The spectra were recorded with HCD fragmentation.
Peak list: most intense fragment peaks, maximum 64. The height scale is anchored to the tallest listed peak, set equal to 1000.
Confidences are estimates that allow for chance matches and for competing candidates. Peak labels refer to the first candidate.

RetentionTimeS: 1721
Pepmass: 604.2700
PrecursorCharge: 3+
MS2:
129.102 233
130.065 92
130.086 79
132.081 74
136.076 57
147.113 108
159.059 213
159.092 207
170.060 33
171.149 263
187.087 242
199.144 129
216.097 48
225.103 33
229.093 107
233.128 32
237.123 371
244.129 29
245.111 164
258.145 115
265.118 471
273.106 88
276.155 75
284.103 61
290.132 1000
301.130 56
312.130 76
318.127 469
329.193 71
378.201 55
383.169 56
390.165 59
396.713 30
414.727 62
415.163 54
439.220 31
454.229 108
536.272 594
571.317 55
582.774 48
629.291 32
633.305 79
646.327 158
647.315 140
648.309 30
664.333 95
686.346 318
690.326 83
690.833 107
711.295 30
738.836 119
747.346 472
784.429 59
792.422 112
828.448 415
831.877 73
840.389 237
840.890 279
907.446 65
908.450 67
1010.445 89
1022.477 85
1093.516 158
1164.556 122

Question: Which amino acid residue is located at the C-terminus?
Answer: Lysine (K).

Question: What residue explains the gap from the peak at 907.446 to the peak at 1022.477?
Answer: Here the gap is 115.031, a match for aspartate (D) with its residue mass of 115.027.

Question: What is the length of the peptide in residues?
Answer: Residues: 15.

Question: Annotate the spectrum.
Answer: a2 (290.13), y4 (536.27), y13++ (747.35), b2 (318.13), y14++ M+1 (840.89), y14++ (840.39), y1-H2O (129.10), imm W (159.09), y5-H2O (646.33), y9 (1093.52), y10 (1164.56), y13-NH3++ (738.84), y2-H2O (258.15), y6 (792.42), y1 (147.11), y7++ (454.23), internal-NN (229.09), y12++ M+1 (690.83), y5 (664.33), y8 (1022.48), y12++ (690.33), y1-NH3 (130.09), y11++ (633.31), y2 (276.16), y14-NH3++ (831.88), y7 M+1 (908.45), y7 (907.45), internal-PYE (390.17), imm Y (136.08), internal-WN (301.13), y10++ (582.77), internal-NT (216.10), y3 (439.22), y6++ (396.71), internal-DK (244.13)

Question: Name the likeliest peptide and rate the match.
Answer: MWNNTAADDKQPYEK (90%)

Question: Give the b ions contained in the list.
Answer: b2.